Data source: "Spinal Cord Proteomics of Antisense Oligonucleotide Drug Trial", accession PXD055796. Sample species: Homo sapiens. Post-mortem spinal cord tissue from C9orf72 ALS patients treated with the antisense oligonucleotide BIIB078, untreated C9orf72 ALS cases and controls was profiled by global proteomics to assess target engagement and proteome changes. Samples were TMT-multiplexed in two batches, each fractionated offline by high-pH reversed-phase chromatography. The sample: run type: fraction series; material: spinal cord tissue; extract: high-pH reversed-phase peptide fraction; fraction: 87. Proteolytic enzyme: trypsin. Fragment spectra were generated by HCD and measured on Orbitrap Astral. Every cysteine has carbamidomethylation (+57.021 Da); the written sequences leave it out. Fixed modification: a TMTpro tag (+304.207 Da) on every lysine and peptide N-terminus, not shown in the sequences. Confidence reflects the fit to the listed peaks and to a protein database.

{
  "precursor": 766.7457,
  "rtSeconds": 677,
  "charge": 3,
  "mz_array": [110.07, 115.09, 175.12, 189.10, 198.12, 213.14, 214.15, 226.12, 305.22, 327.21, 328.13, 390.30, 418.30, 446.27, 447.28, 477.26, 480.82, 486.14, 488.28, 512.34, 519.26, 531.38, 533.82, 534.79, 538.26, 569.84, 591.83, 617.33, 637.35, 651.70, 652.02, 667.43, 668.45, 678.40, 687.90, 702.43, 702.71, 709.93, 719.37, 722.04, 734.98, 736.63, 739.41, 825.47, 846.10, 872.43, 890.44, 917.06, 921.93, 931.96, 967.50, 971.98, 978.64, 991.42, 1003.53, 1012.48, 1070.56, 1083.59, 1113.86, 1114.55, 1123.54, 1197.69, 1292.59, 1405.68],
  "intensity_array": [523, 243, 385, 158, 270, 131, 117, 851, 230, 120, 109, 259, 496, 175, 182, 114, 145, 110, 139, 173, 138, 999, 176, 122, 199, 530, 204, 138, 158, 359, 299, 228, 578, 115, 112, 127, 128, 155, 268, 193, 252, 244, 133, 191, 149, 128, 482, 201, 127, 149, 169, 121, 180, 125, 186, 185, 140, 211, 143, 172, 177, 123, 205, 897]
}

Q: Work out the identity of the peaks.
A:
* 175.12 = y1 +R
* 488.28 = y4 +ALE
* 617.33 = y5 +E
* 890.44 = y7 +CI
* 1003.53 = y8 +L
* 1292.59 = y10 +CE
* 1405.68 = y11 +L
* 418.30 = b1 +L
* 531.38 = b2 +I
* 668.45 = b3 +H
* 447.28 = b5++ +PQ
* 872.43 = y7-H2O
* 1114.55 = y9-H2O
* 931.96 = y15-H2O++
* 390.30 = a1
* 110.07 = imm H
* 305.22 = tag ion

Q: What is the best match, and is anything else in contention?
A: {"LIHPQLCELCIEALER": "very strong, 99%"}

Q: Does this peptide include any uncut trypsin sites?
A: There are none.

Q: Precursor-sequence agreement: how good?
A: Since the calculated m/z is 766.7472, the error works out to -1.9 ppm.

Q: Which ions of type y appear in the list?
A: y1, y4, y5, y7, y8, y10 and y11.

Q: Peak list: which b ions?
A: b1, b2, b3 and b5.